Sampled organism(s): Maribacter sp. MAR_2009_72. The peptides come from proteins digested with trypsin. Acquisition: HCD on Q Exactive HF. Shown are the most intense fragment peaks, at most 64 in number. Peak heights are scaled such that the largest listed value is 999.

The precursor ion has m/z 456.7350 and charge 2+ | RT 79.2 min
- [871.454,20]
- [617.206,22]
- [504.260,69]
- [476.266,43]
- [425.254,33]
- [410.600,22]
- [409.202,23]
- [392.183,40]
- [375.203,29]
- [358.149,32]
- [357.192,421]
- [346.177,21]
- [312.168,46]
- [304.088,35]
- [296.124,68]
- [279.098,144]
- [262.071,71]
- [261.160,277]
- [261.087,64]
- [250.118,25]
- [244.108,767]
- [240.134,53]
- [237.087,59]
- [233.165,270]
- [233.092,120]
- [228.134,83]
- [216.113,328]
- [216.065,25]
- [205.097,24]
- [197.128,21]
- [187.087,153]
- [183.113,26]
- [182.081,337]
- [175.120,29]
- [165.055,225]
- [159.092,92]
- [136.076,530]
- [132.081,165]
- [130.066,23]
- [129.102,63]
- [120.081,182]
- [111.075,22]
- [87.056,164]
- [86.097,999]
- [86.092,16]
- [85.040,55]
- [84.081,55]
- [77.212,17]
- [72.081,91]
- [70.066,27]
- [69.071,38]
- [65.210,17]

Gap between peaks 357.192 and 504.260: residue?
The spacing of 147.068 matches phenylalanine (F), whose residue mass is 147.068.

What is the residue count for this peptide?
A total of 7 residues.

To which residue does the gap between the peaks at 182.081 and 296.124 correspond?
Difference 114.043, in line with asparagine (N) (residue mass 114.043).

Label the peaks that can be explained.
[(182.081, "y1"), (296.124, "y2"), (244.108, "b2"), (357.192, "b3"), (504.260, "b4"), (279.098, "y2-NH3"), (392.183, "y3-NH3"), (216.113, "a2"), (476.266, "a4"), (228.134, "int IN"), (233.165, "int IF-CO"), (261.160, "int IF"), (375.203, "int FIN"), (86.097, "imm(L/I)"), (87.056, "imm(N)"), (120.081, "imm(F)"), (136.076, "imm(Y)"), (159.092, "imm(W)")]

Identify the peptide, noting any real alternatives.
GWIFINY
Confidence: 99%